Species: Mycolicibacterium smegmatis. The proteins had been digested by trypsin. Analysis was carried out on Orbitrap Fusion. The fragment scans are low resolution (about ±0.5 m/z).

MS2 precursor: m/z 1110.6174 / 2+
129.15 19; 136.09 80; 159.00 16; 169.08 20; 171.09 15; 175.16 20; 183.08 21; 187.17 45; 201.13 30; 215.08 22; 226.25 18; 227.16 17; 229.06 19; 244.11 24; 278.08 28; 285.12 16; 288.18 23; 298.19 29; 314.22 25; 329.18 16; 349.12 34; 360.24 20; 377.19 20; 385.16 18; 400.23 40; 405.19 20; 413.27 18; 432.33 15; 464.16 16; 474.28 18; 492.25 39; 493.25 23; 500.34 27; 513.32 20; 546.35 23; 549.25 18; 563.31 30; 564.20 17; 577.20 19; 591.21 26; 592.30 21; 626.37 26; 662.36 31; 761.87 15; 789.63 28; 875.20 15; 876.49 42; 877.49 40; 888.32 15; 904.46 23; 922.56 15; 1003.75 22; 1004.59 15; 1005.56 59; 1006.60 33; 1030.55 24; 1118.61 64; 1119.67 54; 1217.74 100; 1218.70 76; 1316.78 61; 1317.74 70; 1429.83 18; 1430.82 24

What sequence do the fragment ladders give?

Given a precursor m/z of 1110.6174 and a charge of 2+, the neutral mass equals 2219.220 Da.

For the y series, read from the C-terminus and start from water plus a proton (19.018):
y2 244.11: +225.09 = perhaps K/Q + P (order unknown)
y3 400.23: +156.12 = R
y4 513.32: +113.09 = L/I
y5 626.37: +113.05 = L/I
y6 789.63: +163.26 = Y
y7 876.49: +86.86 = S
y8 1005.56: +129.07 = E
y9 1118.61: +113.05 = L/I
y10 1217.74: +99.13 = V
y11 1316.78: +99.04 = V
y12 1429.83: +113.05 = L/I
From: last y ion; to: whole peptide (MH+); difference: 790.40 = a gap of unknown composition

b series, read from the N-terminus, starting from a proton (1.007):
b2 215.08: +214.07 = perhaps D + V, or L/I + T (order unknown)
b(n) 492.25: +277.17 = perhaps N + Y (order unknown)
b(n) 591.21: +98.96 = V
b(n) 662.36: +71.15 = A
b(n) 904.46: +242.10 = perhaps E + L/I, or K/Q + N (order unknown)

The complement of y 1429.83 lies 129.04 from b 662.36: E

From these steps alone: <gap 214.07><gap 277.17>VAELVVLESYLLR<gap 225.09>. Any L could be I.

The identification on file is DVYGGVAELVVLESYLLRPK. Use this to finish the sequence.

DV accounts for the 214.07 gap (calc. 214.095).
YGG accounts for the 277.17 gap (calc. 277.106).
PK accounts for the 225.09 gap (calc. 225.148).
The whole peptide comes to 2219.220 Da, against 2219.220 measured.

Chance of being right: 99%
Fragment assignments:
  129.15 y1-H2O
  136.09 immonium Y
  187.17 a2
  215.08 b2
  244.11 y2
  360.24 b3-H2O
  400.23 y3
  464.16 a5
  474.28 b5-H2O
  492.25 b5
  513.32 y4
  563.31 a6
  591.21 b6
  626.37 y5
  662.36 b7
  789.63 y6
  876.49 y7
  904.46 b9
  1003.75 y18^2
  1005.56 y8
  1006.60 y8+i
  1118.61 y9
  1119.67 y9+i
  1217.74 y10
  1218.70 y10+i
  1316.78 y11
  1429.83 y12